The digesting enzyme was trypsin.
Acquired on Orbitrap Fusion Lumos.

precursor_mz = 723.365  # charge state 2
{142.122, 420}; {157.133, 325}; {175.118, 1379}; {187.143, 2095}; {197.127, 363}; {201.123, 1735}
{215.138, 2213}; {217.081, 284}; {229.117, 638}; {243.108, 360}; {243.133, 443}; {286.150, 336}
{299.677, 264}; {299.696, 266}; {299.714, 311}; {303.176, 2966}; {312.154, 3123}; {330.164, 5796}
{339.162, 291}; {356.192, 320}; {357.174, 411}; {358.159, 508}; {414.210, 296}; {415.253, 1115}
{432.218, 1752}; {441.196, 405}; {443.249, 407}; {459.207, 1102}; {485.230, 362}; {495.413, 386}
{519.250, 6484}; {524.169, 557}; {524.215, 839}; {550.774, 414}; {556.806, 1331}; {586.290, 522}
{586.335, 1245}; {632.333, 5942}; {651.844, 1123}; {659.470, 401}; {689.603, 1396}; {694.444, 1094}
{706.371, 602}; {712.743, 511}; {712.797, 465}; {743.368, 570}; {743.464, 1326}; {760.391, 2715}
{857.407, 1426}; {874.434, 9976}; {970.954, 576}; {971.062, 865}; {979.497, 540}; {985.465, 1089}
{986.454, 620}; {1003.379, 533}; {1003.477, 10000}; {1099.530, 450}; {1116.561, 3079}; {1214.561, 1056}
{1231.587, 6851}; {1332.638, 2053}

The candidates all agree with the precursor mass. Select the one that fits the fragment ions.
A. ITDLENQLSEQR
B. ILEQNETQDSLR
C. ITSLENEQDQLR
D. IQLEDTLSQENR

Answer: A
Looking at matched b and y ions, we get 14 for A, 2 for B, 5 for C and 2 for D.

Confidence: confident
Peak assignments:
175.118,y1
187.143,a2
197.127,b2-H2O
201.123,internal LS
215.138,b2
217.081,internal TD
229.117,internal DL
243.108,internal NQ
243.133,internal LE
286.150,y2-NH3
303.176,y2
312.154,b3-H2O
330.164,b3
356.192,internal NQL
357.174,internal LEN
358.159,internal DLE
414.210,y3-H2O
415.253,a4
432.218,y3
443.249,b4
459.207,internal TDLE
485.230,internal LENQ
519.250,y4
632.333,y5
743.368,y6-NH3
760.391,y6
857.407,y7-NH3
874.434,y7
985.465,y8-H2O
986.454,y8-NH3
1003.477,y8
1099.530,y9-NH3
1116.561,y9
1214.561,y10-NH3
1231.587,y10
1332.638,y11